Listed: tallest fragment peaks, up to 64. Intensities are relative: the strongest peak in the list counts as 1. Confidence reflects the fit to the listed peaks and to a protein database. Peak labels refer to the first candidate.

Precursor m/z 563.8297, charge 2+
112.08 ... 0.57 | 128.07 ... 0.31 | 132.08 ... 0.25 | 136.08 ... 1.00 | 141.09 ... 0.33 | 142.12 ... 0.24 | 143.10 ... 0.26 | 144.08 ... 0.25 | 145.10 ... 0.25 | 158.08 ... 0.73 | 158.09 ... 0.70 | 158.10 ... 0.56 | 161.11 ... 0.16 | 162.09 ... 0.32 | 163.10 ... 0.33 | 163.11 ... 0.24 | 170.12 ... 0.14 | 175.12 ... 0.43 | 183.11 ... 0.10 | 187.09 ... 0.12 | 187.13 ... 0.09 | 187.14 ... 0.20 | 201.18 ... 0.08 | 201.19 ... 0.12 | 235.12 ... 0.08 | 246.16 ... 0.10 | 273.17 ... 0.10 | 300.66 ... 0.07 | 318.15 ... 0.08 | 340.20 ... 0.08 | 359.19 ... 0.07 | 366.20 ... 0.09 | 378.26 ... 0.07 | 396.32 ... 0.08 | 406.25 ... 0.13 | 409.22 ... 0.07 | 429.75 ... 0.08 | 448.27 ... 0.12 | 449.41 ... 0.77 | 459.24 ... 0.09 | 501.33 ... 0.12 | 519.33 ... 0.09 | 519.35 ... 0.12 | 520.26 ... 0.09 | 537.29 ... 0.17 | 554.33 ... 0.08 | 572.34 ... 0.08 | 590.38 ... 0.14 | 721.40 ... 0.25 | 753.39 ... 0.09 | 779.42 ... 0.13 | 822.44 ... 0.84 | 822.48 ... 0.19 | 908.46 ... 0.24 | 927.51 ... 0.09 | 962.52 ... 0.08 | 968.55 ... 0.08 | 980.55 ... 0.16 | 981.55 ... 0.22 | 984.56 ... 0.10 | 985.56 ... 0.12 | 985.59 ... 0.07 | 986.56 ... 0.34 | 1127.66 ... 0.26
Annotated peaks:
- y1 +R, 175.12
- y2 +A, 246.16
- y3 +Y, 409.22
- y4 +Q, 537.29
- y6 +IA, 721.40
- b1 +[iTRAQ8plex]-T, 406.25
- b2 +I, 519.35
- b3 +A, 590.38
- y1-NH3, 158.09
- b2-H2O, 501.33
- imm(Y), 136.08
Possible identities:
#1 [iTRAQ8plex]-TIAQYAR (confident)
Mods: an iTRAQ 8-plex tag on the N-terminus | Formula: C43[13C]7H83N14[15N]O14 | Calculated mass: 1125.6449 Da | Measured neutral mass: 1125.645 Da

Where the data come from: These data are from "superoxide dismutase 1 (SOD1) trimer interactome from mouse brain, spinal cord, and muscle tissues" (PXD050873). Source species: Mus musculus. The study seeks proteins that bind SOD1 oligomers (trimers) in mouse tissues. Purified SOD1 proteins were coupled to magnetic beads and used as bait in pull-downs from wild-type mouse brain, spinal cord and skeletal muscle lysates, and bound proteins were identified by mass spectrometry; the runs here cover spinal cord and skeletal muscle pull-downs with two SOD1 mutant baits. Experimental condition: genotype: wild type; material: skeletal muscle; extract: bead-bound proteins from SOD1 pull-down. Protease: trypsin. MS used: 5800 TOF/TOF.